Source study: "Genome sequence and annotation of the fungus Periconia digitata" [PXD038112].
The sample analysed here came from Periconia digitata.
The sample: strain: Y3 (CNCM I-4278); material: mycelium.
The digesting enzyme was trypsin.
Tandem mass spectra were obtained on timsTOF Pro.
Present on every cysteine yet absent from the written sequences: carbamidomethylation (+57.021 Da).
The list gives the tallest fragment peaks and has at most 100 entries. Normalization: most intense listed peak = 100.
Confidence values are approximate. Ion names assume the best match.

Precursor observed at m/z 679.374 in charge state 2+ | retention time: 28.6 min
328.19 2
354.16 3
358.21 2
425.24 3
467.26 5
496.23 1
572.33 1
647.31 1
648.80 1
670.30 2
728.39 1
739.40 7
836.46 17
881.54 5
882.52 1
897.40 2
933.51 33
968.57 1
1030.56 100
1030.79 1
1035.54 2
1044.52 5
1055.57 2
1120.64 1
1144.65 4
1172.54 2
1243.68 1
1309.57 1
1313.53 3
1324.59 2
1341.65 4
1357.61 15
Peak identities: 739.40 is y6, 836.46 is y7 +P, 933.51 is y8 +P, 467.26 is y8²⁺, 1030.56 is y9 +P, 572.33 is y10²⁺ +L, 328.19 is b3 +VDL, 425.24 is b4 +P, 1055.57 is b10
First choice: VDLPPPPPLEQR
Confidence in the match: near certain
Other possibilities: none found
Mods: none | Theoretical neutral mass: 1356.7402 Da | Bonds covered: 6 of 11 | Source protein: FCP1 homology domain-containing protein (PDIGIT_LOCUS10411, A0A9W4UJV2) | Location: 359-370 | Protein's organism: Periconia digitata | Order not fixed by the main ion series: V1-D2, P7-E10, Q11-R12